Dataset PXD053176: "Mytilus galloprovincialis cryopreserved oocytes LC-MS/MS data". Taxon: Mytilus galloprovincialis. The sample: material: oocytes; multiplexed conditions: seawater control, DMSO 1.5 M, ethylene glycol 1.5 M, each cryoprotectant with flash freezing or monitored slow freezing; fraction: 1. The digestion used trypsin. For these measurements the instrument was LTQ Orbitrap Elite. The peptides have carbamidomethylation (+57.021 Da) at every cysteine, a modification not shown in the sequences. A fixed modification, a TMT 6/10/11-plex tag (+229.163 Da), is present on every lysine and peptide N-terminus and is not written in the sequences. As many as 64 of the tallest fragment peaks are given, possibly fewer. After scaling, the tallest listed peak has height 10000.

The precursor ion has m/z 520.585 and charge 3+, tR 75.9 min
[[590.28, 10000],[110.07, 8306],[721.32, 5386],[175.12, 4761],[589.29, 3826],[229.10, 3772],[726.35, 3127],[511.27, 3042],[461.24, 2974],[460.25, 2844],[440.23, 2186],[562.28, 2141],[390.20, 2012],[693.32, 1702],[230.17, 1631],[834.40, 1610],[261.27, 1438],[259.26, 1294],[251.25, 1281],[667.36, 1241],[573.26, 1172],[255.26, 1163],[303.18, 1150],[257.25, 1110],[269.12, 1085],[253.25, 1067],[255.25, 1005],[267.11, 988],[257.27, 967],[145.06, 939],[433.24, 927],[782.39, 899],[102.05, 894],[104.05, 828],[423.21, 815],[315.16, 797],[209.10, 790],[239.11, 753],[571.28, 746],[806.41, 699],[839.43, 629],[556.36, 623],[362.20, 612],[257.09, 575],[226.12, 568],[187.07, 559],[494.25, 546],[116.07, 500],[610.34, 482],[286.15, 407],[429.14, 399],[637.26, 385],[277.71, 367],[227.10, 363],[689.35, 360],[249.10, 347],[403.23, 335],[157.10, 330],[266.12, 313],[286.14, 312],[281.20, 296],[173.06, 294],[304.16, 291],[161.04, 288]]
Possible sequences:
- CAEMLHEGVER (99%)
Modified residues: only the fixed ones; Molecular formula: C61[13C]4H107N18[15N]O21S2; Bonds covered: 10 of 10; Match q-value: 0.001; Taxon: Mytilus galloprovincialis; Measured neutral mass: 1558.733 Da
Annotated peaks: 102.05: imm E | 104.05: imm M | 110.07: imm H | 157.10: int(GV) | 175.12: y1 | 187.07: int(EG) | 230.17: intact tag | 239.11: int(HE-CO) | 249.10: int(HE-H2O) | 267.11: int(HE) | 286.14: int(EGV) | 286.15: y2-H2O | 304.16: y2 | 362.20: a1 | 390.20: b1 | 403.23: y3 | 433.24: a2 | 460.25: y4 | 461.24: b2 | 562.28: a3 | 571.28: y5-H2O | 589.29: y5 | 590.28: b3 | 693.32: b10++ | 721.32: b4 | 726.35: y6 | 806.41: a5 | 834.40: b5 | 839.43: y7